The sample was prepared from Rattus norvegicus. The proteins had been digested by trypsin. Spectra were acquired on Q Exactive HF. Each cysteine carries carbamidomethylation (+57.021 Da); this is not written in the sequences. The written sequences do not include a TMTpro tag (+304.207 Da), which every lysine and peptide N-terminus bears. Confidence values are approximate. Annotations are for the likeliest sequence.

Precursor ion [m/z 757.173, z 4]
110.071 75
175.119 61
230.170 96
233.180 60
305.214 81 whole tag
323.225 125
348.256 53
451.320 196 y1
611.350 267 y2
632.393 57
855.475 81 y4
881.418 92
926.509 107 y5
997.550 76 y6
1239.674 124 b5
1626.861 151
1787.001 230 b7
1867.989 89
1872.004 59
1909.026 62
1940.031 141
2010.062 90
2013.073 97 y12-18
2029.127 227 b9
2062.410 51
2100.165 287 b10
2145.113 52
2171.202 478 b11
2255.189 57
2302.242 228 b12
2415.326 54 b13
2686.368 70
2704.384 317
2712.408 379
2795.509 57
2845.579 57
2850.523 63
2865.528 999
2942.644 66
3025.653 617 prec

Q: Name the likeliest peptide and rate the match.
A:
  EKEEDKDLEAAMLCK - 99%

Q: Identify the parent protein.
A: F-actin monooxygenase (Mical3, A0A8I6A4K7), residues 2179 to 2193; it is shared, with other genes numbering 1.

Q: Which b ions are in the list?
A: b5, b7, b9, b10, b11, b12 and b13.

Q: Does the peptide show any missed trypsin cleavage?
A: Missed after K2 and K6; count 2.